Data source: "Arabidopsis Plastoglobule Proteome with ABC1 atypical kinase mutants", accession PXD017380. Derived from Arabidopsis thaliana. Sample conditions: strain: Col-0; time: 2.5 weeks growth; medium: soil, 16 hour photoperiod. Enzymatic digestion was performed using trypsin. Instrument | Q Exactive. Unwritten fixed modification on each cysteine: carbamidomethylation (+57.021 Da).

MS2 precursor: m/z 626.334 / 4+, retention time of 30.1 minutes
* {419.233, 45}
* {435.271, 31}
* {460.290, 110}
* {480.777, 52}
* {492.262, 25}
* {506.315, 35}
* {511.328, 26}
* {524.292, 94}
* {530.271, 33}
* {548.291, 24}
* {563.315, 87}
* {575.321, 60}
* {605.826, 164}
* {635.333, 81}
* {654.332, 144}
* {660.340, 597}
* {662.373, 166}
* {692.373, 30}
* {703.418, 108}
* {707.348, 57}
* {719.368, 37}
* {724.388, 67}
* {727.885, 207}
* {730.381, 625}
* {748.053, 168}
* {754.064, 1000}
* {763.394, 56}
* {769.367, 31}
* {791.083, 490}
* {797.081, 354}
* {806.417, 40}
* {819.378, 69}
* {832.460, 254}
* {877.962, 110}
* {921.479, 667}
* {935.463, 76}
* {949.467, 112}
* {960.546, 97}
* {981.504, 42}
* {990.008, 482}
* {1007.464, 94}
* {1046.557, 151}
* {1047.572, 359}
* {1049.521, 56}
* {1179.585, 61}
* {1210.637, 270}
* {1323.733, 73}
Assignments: {"460.29": "y4", "575.32": "y5 +D", "703.42": "y6 +K", "832.46": "y7 +E", "960.55": "y8 +K", "480.78": "y8++", "1047.57": "y9 +S", "524.29": "y9++", "1210.64": "y10 +Y", "605.83": "y10++", "1323.73": "y11 +L", "662.37": "y11++", "727.89": "y12++ +M", "877.96": "y15++ +SNV", "921.48": "y16++ +S", "990.01": "y17++ +H", "660.34": "y17+++", "1046.56": "y18++ +I", "730.38": "y19+++ +P", "754.06": "y20+++ +A", "797.08": "y21+++ +E", "949.47": "b9", "1179.59": "b11 +VM", "981.50": "y17-NH3++", "719.37": "b13-H2O++"}
Candidates:
1. IEAPIHSSNVMLYSKEKDVVSR	99%
PTMs: none
Share of listed intensity explained: 78%
Bonds covered: 17 of 21
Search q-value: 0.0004
Order not shown by the fragments: S8-N9, V19-R22